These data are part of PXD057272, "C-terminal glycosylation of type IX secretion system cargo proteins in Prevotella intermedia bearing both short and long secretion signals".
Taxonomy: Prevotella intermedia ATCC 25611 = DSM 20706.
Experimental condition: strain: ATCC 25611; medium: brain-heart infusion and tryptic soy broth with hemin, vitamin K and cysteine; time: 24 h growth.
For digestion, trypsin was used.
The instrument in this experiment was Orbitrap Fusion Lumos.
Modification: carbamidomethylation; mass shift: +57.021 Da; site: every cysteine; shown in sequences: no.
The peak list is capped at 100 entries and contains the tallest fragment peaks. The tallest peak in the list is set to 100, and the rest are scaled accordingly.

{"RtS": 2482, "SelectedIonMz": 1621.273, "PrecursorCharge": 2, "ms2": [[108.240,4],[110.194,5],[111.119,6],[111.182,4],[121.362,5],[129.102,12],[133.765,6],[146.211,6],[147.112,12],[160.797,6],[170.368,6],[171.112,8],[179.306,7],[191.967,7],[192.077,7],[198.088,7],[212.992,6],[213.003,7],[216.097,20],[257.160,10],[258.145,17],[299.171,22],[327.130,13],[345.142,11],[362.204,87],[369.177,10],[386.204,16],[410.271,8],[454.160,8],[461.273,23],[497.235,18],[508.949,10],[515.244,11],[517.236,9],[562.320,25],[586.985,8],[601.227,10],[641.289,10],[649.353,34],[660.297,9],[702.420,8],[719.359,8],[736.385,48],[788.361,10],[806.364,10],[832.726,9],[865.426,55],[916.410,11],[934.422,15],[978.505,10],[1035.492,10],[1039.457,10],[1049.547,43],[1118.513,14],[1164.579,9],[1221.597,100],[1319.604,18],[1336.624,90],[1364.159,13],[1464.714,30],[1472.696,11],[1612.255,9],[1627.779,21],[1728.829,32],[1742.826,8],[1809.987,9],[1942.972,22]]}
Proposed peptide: AVQSESGFQTTYTLTYKN[Deamidated]GDAIESSTVSQK
Probability correct: 0.99
PTMs: deamidation on N18 | Chemical formula: C139H217N35O54 | Monoisotopic mass: 3240.5310 Da | Bonds covered: 22 of 29 | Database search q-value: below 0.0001 | Residues whose order the peaks leave open: A1-V2, S6-F8, T10-Y12, T13-L14, S28-Q29
Peak labels:
y1 +K: 147.112
y3 +SQ: 362.204
y4 +V: 461.273
y5 +T: 562.320
y6 +S: 649.353
y7 +S: 736.385
y8 +E: 865.426
y9 +I: 978.505
y10 +A: 1049.547
y11 +D: 1164.579
y12 +G: 1221.597
y13 +N[Deamidated]: 1336.624
y14 +K: 1464.714
y15 +Y: 1627.779
y16 +T: 1728.829
y18 +TL: 1942.972
y25++: 1364.159
b2 +AV: 171.112
b3 +Q: 299.171
b4 +S: 386.204
b5 +E: 515.244
b8 +SGF: 806.364
b9 +Q: 934.422
y1-H2O: 129.102
y2-H2O: 257.160
y2-NH3: 258.145
y7-NH3: 719.359
y13-NH3: 1319.604
b4-NH3: 369.177
b5-H2O: 497.235
b7-H2O: 641.289
b8-H2O: 788.361
b9-H2O: 916.410
b11-H2O: 1118.513
p-H2O++: 1612.255
internal-QS-H2O: 198.088
internal-QS: 216.097
internal-QSE-H2O: 327.130
internal-QSE: 345.142